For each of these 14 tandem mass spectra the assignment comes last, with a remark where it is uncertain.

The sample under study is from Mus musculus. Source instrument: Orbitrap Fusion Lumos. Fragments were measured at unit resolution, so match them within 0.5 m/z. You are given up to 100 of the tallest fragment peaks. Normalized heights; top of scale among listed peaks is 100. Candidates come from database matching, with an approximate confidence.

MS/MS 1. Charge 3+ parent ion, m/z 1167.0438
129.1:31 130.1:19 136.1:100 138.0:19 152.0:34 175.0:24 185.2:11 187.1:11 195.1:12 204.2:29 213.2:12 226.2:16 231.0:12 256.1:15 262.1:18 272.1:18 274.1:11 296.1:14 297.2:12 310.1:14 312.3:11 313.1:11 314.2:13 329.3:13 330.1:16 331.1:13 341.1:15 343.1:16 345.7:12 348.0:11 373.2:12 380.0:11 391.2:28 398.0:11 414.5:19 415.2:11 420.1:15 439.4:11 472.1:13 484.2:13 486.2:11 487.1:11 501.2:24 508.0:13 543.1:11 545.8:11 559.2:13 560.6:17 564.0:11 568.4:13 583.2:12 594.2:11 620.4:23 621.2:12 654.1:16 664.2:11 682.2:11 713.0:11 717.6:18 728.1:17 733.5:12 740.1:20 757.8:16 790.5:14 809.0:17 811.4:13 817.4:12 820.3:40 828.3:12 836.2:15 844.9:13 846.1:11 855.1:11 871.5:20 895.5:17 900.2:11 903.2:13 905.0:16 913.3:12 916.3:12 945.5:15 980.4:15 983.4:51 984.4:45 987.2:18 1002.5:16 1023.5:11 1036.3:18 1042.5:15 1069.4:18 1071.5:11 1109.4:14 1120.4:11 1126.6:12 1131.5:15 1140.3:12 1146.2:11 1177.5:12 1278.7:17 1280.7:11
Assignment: not identified

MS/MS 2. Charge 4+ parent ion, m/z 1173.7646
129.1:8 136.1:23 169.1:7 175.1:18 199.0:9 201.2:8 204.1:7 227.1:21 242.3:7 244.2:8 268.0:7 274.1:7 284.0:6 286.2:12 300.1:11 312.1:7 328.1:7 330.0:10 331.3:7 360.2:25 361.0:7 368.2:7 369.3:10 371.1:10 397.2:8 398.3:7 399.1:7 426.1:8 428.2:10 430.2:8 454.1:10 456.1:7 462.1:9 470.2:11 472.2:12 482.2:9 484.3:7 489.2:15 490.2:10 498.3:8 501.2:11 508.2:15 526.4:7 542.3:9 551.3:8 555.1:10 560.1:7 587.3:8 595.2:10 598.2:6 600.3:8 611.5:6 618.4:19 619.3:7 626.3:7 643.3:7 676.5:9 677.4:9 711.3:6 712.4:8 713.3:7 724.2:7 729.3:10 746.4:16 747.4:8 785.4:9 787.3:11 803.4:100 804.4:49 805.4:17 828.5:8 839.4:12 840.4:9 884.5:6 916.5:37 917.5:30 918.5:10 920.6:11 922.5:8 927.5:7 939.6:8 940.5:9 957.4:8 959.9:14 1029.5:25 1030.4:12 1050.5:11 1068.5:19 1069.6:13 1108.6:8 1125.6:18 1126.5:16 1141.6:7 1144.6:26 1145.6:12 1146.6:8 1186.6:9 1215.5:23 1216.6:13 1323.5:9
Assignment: unassigned

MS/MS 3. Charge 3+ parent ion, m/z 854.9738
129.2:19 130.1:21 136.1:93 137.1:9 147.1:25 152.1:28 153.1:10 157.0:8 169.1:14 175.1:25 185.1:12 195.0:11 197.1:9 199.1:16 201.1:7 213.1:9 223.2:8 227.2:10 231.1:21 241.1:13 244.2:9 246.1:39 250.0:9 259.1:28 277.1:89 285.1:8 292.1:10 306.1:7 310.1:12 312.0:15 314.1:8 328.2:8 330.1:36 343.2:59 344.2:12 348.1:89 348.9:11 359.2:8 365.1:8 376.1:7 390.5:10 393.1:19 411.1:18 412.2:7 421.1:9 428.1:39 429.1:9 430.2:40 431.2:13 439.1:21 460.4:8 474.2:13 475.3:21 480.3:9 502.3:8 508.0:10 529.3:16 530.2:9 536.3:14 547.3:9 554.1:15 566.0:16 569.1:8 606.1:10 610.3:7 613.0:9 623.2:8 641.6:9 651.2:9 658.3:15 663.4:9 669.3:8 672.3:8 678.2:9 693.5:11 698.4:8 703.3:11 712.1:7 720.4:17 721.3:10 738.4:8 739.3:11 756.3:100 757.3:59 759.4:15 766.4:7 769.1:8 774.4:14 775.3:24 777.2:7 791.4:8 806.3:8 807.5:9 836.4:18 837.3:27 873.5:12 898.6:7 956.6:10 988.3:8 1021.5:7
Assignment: EES[Phospho]EDDQNHS[Phospho]DEDNTEVSPVK (almost certain)
Error: +1.5 ppm
Bond coverage: 10 of 20
From protein: Ras-specific guanine nucleotide-releasing factor 1 (Rasgrf1, P27671)
Order taken from the database: S3-E12
Fragment annotation:
147.1 y1
246.1 y2
343.2 y3
430.2 y4
529.3 y5
658.3 y6
759.4 y7
873.5 y8
988.3 y9
259.1 b2
898.6 y16-98(2+)
328.2 b3-98
739.3 b12-98(2+)
231.1 a2
130.1 y1-17 or b2(2+)
769.1 y13(2+) or y19(3+)
431.2 y4 13C

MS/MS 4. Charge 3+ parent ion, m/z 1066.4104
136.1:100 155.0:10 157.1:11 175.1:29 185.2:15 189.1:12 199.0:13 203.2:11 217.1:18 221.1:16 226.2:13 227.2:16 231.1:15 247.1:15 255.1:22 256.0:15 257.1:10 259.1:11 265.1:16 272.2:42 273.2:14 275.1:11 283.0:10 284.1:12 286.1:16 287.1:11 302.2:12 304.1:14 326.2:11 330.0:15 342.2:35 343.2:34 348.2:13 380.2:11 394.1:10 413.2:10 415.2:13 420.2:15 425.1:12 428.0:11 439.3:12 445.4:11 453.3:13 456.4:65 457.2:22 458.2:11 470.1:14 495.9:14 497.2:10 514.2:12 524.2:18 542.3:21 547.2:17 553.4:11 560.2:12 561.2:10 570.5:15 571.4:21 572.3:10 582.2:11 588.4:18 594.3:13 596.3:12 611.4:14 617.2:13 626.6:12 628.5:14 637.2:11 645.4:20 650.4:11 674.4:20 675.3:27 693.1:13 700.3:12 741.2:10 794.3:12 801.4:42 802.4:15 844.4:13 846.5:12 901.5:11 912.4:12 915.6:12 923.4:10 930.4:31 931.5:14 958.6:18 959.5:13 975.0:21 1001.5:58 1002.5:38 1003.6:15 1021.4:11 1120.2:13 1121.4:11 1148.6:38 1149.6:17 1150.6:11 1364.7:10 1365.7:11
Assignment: TDSTHS[Phospho]S[Phospho]NESEYTFSSEFAETEDIAPR (less likely) or TDSTHSSNES[Phospho]EYTFS[Phospho]SEFAETEDIAPR (less likely) or TDSTHSSNES[Phospho]EYT[Phospho]FSSEFAETEDIAPR (less likely) or TDSTHS[Phospho]SNES[Phospho]EYTFSSEFAETEDIAPR (less likely)
Same sequence; the site is what is uncertain.
Fragment annotation (first sequence):
175.1 y1
272.2 y2
343.2 y3
456.4 y4
571.4 y5
700.3 y6
801.4 y7
930.4 y8
1001.5 y9
1148.6 y10
1364.7 y12
217.1 b2
304.1 b3
542.3 b5
495.9 b8(2+)
560.2 b9(2+)
157.1 y1-18
255.1 y2-17
326.2 y3-17
524.2 b5-18
1021.4 b9-98
189.1 a2
514.2 a5
286.1 b3-18 or y5(2+)
136.1 immonium Y
457.2 y4 13C
572.3 y5 13C
802.4 y7 13C
931.5 y8 13C
1002.5 y9 13C
1149.6 y10 13C

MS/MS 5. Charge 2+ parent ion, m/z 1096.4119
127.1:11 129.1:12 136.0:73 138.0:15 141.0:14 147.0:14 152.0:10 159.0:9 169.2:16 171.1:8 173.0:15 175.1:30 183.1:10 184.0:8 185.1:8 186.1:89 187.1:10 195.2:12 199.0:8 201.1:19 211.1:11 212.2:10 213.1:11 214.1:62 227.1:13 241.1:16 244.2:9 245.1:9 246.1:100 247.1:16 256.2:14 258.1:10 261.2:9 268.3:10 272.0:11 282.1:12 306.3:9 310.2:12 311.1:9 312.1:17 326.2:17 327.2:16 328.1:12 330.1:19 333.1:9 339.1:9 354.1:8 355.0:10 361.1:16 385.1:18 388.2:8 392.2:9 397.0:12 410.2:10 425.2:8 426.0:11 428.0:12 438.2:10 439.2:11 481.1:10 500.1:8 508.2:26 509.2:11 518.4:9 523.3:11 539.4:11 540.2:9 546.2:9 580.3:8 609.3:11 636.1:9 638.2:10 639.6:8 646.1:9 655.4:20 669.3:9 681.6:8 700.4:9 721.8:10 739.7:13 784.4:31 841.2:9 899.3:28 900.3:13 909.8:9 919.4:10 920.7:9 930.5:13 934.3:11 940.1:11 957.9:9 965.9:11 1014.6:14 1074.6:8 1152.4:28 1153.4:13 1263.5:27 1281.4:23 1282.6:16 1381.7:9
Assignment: NVLS[Phospho]DSVES[Phospho]SDDEFFDAR (less likely) or NVLS[Phospho]DSVESS[Phospho]DDEFFDAR (less likely) or NVLS[Phospho]DS[Phospho]VESSDDEFFDAR (less likely) or NVLSDSVES[Phospho]S[Phospho]DDEFFDAR (less likely)
Same sequence; the site is what is uncertain.
Fragment annotation (first sequence):
175.1 y1
246.1 y2
361.1 y3
508.2 y4
655.4 y5
784.4 y6
899.3 y7
214.1 b2
609.3 b5
310.2 b3-17
186.1 a2
509.2 y4 13C
900.3 y7 13C

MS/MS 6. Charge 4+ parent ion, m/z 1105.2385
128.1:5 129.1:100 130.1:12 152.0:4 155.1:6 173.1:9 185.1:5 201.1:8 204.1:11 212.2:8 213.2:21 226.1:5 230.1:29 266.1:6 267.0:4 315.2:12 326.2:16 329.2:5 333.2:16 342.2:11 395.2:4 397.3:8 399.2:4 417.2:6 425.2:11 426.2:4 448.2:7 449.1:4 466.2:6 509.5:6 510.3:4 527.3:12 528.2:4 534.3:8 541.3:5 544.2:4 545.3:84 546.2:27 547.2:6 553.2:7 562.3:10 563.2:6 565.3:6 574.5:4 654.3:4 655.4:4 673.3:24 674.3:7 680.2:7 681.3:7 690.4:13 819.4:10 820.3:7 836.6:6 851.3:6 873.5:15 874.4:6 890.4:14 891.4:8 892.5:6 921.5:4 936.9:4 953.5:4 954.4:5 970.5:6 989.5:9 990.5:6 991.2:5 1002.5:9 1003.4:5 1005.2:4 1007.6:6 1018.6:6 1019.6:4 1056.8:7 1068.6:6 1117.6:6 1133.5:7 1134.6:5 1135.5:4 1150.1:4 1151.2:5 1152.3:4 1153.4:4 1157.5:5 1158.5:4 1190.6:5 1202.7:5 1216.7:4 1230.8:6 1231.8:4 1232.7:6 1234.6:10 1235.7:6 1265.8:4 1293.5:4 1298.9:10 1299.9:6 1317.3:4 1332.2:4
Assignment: VTKPDLVHQEAVDKEESYES[Phospho]S[Phospho]GEHESLTMESLKPDEGK (less likely) or VTKPDLVHQEAVDKEESYES[Phospho]SGEHES[Phospho]LTMESLKPDEGK (less likely) or VTKPDLVHQEAVDKEESYESS[Phospho]GEHES[Phospho]LTMESLKPDEGK (less likely) or VTKPDLVHQEAVDKEES[Phospho]YESSGEHES[Phospho]LTMESLKPDEGK (less likely)
Same sequence; the site is what is uncertain.
Fragment annotation (first sequence):
204.1 y2
333.2 y3
448.2 y4
545.3 y5
673.3 y6
873.5 y8
1002.5 y9
1133.5 y10
1234.6 y11
201.1 b2
329.2 b3
541.3 b5
654.3 b6
890.4 b8
1018.6 b9
129.1 y1-18
315.2 y3-18
527.3 y5-18
655.4 y6-18
173.1 a2
546.2 y5 13C
874.4 y8 13C
891.4 b8 13C
1003.4 y9 13C
1019.6 b9 13C
1235.7 y11 13C

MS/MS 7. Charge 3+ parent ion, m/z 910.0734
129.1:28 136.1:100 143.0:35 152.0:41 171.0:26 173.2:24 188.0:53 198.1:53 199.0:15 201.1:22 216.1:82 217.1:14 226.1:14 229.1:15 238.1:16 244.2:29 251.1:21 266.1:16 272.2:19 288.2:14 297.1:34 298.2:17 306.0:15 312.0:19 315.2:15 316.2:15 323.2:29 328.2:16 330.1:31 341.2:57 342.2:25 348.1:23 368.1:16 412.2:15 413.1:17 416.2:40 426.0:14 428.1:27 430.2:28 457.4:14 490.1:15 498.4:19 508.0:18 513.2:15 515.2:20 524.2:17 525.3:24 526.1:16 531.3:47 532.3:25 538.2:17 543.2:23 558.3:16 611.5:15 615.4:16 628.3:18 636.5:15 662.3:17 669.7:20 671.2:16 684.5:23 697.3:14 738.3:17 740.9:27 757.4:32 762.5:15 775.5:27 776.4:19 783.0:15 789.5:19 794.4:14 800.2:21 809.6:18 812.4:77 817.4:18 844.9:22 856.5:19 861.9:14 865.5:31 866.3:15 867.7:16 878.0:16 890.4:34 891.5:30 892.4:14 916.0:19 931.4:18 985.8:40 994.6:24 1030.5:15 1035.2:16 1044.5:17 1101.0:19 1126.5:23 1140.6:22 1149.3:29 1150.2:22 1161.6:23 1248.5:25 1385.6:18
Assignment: unidentified

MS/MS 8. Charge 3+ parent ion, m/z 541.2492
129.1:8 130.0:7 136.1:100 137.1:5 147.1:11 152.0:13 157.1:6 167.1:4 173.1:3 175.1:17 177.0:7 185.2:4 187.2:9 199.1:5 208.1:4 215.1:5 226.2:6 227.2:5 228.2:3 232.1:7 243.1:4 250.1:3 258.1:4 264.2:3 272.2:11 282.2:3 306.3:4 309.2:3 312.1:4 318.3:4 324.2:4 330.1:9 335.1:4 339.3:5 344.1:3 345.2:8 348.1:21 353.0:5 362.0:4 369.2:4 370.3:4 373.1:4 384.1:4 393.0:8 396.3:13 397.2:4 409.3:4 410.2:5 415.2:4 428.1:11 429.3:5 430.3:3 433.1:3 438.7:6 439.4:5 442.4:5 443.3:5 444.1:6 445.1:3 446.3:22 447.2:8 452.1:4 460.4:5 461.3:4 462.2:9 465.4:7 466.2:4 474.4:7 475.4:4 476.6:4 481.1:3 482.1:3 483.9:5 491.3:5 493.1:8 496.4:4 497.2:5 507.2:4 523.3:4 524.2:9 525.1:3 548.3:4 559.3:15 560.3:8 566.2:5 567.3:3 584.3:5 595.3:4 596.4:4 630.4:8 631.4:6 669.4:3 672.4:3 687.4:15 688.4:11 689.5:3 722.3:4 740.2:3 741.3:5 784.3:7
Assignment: GSHSQSSS[Phospho]PGALTLGR (more likely than not) or GSHSQSS[Phospho]SPGALTLGR (less likely)
Same sequence; the site is what is uncertain.
From protein: Synapsin-1 (Syn1, O88935)
Fragment annotation (first sequence):
175.1 y1
232.1 y2
345.2 y3
446.3 y4
559.3 y5
630.4 y6
687.4 y7
393.0 y8(2+)
369.2 b4
584.3 b6
447.2 y4 13C

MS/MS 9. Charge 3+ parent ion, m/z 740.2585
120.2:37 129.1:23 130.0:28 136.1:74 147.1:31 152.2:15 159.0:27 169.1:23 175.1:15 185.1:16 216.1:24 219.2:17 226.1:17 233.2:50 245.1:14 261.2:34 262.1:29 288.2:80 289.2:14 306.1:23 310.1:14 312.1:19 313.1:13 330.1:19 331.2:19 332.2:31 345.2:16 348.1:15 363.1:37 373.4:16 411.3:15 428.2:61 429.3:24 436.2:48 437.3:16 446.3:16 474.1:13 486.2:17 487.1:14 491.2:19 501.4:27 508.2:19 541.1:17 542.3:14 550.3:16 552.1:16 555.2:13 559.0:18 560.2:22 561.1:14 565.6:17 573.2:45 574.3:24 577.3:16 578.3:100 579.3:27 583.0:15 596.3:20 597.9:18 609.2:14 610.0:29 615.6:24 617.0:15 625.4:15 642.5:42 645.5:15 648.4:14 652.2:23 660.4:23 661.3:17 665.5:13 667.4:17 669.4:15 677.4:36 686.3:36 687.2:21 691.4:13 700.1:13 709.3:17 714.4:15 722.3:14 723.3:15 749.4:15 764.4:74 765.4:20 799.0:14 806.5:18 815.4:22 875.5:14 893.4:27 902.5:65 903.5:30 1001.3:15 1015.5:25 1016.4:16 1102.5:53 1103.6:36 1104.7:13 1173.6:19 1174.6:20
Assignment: M[Oxidation]LAES[Phospho]DDS[Phospho]GDEESVSQTDK (highly likely)
Error: -0.4 ppm
Bond coverage: 10 of 18
From protein: Oxysterol-binding protein 1 (Osbp, Q3B7Z2)
Order taken from the database: M1-L2, E4-S8, G9-E11, T17-D18
Fragment annotation:
147.1 y1
363.1 y3
491.2 y4
578.3 y5
677.4 y6
764.4 y7
893.4 y8
597.9 y11(2+)
261.2 b2
332.2 b3
129.1 y1-18
130.0 y1-17
345.2 y3-18
550.3 b10-98(2+)
233.2 a2
579.3 y5 13C
765.4 y7 13C

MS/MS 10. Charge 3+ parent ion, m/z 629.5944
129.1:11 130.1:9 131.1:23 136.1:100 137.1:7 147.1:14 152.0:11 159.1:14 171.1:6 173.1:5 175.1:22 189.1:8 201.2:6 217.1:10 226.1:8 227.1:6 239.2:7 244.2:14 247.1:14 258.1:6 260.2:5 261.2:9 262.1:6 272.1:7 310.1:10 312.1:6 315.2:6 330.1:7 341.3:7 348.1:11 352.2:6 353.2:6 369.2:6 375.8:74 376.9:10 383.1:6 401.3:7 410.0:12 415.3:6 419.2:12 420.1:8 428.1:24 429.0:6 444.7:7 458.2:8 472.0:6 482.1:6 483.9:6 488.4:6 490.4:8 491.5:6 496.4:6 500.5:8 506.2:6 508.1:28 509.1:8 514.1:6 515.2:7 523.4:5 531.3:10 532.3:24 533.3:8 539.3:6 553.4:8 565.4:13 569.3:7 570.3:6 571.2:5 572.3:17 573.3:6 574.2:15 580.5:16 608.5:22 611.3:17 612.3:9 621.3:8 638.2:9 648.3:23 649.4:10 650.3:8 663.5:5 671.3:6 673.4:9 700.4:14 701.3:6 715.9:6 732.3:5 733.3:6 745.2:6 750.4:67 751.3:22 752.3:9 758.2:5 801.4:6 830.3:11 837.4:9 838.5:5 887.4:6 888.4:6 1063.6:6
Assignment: SAS[Phospho]ETST[Phospho]PEHQGGGLLR (about even) or SASETS[Phospho]T[Phospho]PEHQGGGLLR (less likely) or SASET[Phospho]ST[Phospho]PEHQGGGLLR (less likely) or SAS[Phospho]ETS[Phospho]TPEHQGGGLLR (less likely)
Same sequence; the site is what is uncertain.
Fragment annotation (first sequence):
175.1 y1
401.3 y3
458.2 y4
572.3 y6
700.4 y7
837.4 y8
419.2 y8(2+)
483.9 y9(2+)
1063.6 y10
532.3 y10(2+)
159.1 b2
732.3 y14-98(2+)
131.1 a2
573.3 y6 13C
701.3 y7 13C
838.5 y8 13C

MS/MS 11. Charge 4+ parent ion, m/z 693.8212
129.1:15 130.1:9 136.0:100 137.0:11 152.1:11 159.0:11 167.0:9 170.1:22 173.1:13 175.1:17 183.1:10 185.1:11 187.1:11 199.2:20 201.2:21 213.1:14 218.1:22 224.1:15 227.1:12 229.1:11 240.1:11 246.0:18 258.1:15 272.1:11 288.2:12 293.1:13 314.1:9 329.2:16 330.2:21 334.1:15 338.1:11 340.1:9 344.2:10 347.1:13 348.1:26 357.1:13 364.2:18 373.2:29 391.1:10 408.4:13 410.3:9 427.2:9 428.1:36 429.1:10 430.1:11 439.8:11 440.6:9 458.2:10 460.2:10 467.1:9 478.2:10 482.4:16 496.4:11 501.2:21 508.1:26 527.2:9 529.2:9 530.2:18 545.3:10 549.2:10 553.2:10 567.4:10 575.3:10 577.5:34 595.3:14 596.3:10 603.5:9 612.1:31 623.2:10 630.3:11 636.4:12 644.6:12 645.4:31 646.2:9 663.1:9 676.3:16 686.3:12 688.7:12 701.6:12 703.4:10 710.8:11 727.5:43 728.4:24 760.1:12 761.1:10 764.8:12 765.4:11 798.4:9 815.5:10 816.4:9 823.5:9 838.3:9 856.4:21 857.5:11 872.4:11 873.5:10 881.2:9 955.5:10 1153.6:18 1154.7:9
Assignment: NMTVEQLLTGS[Phospho]PTS[Phospho]PTVEPEKPTR (more likely than not) or NMTVEQLLT[Phospho]GSPTS[Phospho]PTVEPEKPTR (less likely) or NMTVEQLLTGS[Phospho]PT[Phospho]SPTVEPEKPTR (less likely)
Same sequence; the site is what is uncertain.
From protein: (E3-independent) E2 ubiquitin-conjugating enzyme UBE2O (Ube2o, Q6ZPJ3)
Fragment annotation (first sequence):
175.1 y1
373.2 y3
501.2 y4
630.3 y5
727.5 y6
856.4 y7
955.5 y8
1153.6 y10
577.5 y10(2+)
760.1 y13(2+)
246.0 b2
347.1 b3
575.3 b5
676.3 b12(2+)
258.1 y2-18
612.1 y11-98(2+)
428.1 b4-18
429.1 b4-18 13C
728.4 y6 13C
857.5 y7 13C
1154.7 y10 13C

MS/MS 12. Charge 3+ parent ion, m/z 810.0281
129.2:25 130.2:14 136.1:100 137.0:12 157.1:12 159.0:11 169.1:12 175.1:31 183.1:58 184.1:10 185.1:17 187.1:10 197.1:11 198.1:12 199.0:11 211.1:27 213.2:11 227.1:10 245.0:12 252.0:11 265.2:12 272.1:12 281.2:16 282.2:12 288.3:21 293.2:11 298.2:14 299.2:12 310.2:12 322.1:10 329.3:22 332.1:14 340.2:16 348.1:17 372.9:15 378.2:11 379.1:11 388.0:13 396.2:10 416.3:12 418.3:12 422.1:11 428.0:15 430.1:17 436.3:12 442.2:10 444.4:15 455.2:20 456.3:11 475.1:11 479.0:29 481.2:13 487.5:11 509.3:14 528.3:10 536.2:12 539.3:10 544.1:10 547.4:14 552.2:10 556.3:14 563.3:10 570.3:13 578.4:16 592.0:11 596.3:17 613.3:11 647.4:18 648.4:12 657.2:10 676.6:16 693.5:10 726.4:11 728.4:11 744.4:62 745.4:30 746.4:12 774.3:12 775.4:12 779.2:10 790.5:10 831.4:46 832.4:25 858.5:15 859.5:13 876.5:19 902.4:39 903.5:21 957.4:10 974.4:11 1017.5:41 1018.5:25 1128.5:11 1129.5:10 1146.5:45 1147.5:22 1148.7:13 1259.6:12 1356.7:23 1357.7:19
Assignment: S[Phospho]KTPPS[Phospho]NLSPIEDASPTEELR (less likely) or SKT[Phospho]PPS[Phospho]NLSPIEDASPTEELR (less likely) or S[Phospho]KTPPSNLS[Phospho]PIEDASPTEELR (less likely) or SKT[Phospho]PPSNLS[Phospho]PIEDASPTEELR (less likely)
Same sequence; the site is what is uncertain.
From protein: Protein bassoon (Bsn, O88737)
Fragment annotation (first sequence):
175.1 y1
288.3 y2
647.4 y5
744.4 y6
372.9 y6(2+)
831.4 y7
902.4 y8
1017.5 y9
509.3 y9(2+)
1146.5 y10
1259.6 y11
1356.7 y12
779.2 y14(2+)
157.1 y1-18
726.4 y6-18
198.1 b2-98
774.3 b7-98
444.4 b8-98(2+)
974.4 b9-98
536.2 b10-98(2+)
563.3 a5
957.4 b18-98(2+) or a8
745.4 y6 13C
832.4 y7 13C
903.5 y8 13C
1018.5 y9 13C
1147.5 y10 13C
1357.7 y12 13C

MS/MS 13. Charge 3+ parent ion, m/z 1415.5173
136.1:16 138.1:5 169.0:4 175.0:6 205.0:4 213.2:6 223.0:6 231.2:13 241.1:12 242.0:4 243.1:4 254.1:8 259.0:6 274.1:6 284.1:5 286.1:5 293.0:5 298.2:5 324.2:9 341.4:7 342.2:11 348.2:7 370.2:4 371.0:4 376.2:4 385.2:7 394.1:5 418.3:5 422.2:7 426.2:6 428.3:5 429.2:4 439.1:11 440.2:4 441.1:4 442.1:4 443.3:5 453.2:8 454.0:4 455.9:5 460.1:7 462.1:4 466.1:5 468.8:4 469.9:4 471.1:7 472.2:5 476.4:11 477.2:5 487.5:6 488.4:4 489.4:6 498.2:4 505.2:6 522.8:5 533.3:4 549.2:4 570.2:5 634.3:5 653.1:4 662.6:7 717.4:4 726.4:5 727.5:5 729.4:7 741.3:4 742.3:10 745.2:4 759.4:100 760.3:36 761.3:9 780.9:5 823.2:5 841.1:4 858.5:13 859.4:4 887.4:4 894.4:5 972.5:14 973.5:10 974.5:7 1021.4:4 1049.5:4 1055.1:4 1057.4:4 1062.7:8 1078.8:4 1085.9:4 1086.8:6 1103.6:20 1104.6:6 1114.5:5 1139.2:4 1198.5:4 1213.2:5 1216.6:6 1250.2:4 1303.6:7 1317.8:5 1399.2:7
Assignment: none found

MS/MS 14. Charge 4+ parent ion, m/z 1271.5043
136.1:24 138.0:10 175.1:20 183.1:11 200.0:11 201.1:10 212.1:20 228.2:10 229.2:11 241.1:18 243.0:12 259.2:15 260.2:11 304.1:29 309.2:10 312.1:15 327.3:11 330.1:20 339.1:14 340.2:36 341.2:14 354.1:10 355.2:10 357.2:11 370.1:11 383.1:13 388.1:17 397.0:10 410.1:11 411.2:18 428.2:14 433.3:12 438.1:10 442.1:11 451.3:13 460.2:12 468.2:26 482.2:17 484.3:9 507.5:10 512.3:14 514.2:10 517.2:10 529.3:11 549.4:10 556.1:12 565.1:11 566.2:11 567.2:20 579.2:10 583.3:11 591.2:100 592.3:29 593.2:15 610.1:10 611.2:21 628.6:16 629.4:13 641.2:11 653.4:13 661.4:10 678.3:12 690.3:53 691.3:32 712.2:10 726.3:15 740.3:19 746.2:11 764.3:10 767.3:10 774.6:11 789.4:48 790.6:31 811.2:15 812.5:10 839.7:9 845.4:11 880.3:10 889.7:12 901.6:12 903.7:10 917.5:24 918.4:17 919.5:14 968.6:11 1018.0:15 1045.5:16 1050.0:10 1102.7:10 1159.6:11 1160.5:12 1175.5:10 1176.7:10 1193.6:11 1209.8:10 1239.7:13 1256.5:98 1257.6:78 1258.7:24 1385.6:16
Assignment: not identified